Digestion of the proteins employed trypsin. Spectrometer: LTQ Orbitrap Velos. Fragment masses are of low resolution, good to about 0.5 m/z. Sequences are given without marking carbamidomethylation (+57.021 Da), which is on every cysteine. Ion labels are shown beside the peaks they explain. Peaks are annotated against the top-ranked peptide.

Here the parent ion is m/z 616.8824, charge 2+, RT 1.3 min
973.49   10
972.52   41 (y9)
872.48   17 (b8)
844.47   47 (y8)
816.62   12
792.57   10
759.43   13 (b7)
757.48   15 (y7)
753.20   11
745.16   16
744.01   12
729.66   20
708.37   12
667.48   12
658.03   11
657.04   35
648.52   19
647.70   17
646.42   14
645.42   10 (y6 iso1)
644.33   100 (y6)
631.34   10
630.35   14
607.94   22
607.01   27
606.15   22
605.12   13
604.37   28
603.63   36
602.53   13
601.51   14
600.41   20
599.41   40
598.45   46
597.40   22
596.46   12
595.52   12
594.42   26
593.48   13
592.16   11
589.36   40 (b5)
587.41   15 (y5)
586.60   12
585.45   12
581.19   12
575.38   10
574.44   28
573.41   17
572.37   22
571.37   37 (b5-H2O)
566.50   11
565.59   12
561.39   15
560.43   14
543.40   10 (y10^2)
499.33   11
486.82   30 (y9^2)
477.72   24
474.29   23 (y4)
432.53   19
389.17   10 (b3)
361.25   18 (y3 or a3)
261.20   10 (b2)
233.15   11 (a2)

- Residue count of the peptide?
  11 residues in total.

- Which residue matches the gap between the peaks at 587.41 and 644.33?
  Difference 56.92, in line with glycine (G) (residue mass 57.02).

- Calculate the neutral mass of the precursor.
  The m/z less the proton mass (1.00728), all multiplied by 2, is 1231.750 Da.

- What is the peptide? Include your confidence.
  FLQSLGLITIK, very strong